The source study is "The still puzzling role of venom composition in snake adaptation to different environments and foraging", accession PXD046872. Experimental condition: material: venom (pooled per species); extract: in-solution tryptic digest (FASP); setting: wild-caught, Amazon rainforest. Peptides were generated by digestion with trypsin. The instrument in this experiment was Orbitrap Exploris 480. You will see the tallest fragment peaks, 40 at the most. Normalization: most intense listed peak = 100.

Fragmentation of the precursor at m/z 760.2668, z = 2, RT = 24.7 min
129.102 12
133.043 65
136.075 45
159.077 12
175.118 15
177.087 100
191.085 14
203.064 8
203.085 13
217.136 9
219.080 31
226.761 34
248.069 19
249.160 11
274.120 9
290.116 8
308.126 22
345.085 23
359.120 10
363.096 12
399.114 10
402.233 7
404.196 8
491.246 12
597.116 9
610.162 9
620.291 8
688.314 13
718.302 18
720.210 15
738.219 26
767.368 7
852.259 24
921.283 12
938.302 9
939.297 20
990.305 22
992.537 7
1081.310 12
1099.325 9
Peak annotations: 133.043 is imm C(cam); 159.077 is y2-H2O; 177.087 is y2; 191.085 is internal MS-CO; 203.064 is b2; 219.080 is internal MS; 248.069 is internal SC[Carbamidomethyl]; 274.120 is internal C[Carbamidomethyl]I; 290.116 is y3-H2O; 308.126 is y3; 345.085 is b3-H2O; 363.096 is b3; 610.162 is b5; 720.210 is b7-H2O; 738.219 is b7; 852.259 is b8; 921.283 is b9-H2O; 939.297 is b9; 1081.310 is b10-H2O; 1099.325 is b10
Peptide: DSC[Carbamidomethyl]SC[Carbamidomethyl]GANSC[Carbamidomethyl]IMSA
ID confidence: confident
Mass error: -1.1 ppm; Matched intensity: 62%; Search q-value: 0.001; Neutral mass: 1518.519 Da; Specificity: one end was not made by the enzyme; Stretches of unproven order: D1-S2, S4-C5, G6-A7, S13-A14